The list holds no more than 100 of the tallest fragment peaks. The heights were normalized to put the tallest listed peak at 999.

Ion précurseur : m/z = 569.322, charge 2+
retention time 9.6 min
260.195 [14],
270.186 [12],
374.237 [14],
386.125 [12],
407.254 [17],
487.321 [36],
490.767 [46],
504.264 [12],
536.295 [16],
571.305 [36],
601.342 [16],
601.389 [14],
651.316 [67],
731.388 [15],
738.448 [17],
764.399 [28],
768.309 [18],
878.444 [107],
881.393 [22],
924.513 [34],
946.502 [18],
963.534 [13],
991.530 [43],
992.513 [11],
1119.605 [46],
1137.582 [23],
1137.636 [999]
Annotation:
y(2) 260.20
y(3) 374.24
y(4) 487.32
y(6) 731.39
b(4) 536.30
b(5) 651.32
b(6) 764.40
b(7) 878.44
b(8) 991.53
a(8) 963.53
parent 1137.64
Possible peptides:
1. RLHEDLNIK [99%]
PTMs: none
Intensity explained: 79%
Bonds covered: 6 of 8
Source protein: Uncharacterized protein (Amuc_1127, B2UR68)
Protein positions: 31-39
Organism: Akkermansia muciniphila
Observed mass: 1136.629 Da
Order taken from the database: R1-H3

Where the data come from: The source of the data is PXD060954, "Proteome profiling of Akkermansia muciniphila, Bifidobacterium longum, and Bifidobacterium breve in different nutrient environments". Sample source (organism): Akkermansia muciniphila ATCC BAA-835. Conditions of this sample: strain: ATCC BAA-835; treatment: monoculture; medium: BHI base medium; material: cell pellet; time: 24 h. The proteins underwent trypsin digestion. The instrument was timsTOF Pro.